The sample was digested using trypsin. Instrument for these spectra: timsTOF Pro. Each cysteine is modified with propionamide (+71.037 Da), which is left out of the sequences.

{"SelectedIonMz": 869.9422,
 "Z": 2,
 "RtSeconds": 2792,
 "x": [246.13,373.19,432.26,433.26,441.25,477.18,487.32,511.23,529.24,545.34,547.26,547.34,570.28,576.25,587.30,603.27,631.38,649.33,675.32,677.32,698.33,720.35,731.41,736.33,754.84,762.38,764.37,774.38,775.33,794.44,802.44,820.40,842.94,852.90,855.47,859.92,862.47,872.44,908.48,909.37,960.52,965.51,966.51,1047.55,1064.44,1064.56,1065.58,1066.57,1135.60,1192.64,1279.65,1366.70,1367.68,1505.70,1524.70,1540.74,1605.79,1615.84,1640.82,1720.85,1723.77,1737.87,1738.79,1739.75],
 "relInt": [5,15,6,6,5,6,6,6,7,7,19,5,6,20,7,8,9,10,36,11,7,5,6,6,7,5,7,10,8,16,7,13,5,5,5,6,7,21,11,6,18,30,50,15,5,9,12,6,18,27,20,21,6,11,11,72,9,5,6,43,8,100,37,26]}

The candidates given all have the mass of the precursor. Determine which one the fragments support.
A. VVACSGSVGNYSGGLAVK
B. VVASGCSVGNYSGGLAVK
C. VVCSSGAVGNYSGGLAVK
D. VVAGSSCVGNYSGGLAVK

Which one? C, VVCSSGAVGNYSGGLAVK.

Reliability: very high
Fragment annotation:
ion	m/z
y5	487.32
y7	631.38
y8	794.44
y9	908.48
y10	965.51
y11	1064.56
y12	1135.60
y13	1192.64
y14	1279.65
y15	1366.70
y16	1540.74
y17++	820.40
b3	373.19
b5	547.26
b7	675.32
b8	774.38
y11-NH3	1047.55
b5-H2O	529.24